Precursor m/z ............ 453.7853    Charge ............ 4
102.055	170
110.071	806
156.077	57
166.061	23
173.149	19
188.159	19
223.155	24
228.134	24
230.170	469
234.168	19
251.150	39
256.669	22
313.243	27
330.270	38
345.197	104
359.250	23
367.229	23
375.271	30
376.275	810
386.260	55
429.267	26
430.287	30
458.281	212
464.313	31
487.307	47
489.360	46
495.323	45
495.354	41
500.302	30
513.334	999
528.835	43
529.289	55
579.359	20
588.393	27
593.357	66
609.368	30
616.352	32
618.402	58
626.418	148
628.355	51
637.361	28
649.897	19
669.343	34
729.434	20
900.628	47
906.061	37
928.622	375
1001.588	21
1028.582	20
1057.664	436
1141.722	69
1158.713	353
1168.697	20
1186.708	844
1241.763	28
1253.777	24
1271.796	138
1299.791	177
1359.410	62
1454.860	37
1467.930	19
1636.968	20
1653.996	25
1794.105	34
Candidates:
1. [+229.1629]-DLIK[+229.1629]EELHK[+229.1629] [confident]
Chemical formula: C74[13C]12H145N16[15N]3O22; Monoisotopic mass: 1811.1125 Da; Share of listed intensity explained: 83%; Backbone bonds with an ion: 8 of 8; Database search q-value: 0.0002; Residues whose order the peaks leave open: none
Assigned peaks: {"Imm-E": 102.055, "Imm-H": 110.071, "internal-LH-CO": 223.155, "cleaved tag": 230.170, "internal-LH": 251.150, "b1": 345.197, "y1-NH3": 359.250, "y1": 376.275, "a2": 430.287, "b2": 458.281, "internal-K[+229.1629]E": 487.307, "y2-H2O": 495.323, "y2": 513.334, "internal-K[+229.1629]EE": 616.352, "y3": 626.418, "internal-IK[+229.1629]EE": 729.434, "a4": 900.628, "b4": 928.622, "b5": 1057.664, "a6": 1158.713, "b6-H2O": 1168.697, "b6": 1186.708, "y6": 1241.763, "a7": 1271.796, "b7": 1299.791, "y8": 1467.930}

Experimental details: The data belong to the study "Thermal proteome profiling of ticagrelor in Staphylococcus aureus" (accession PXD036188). The sample analysed here came from Staphylococcus aureus. Experimental condition: tmt mix: ticagrelor doses and temperatures (2D thermal proteome profiling). Enzyme: trypsin. Which instrument? Q Exactive.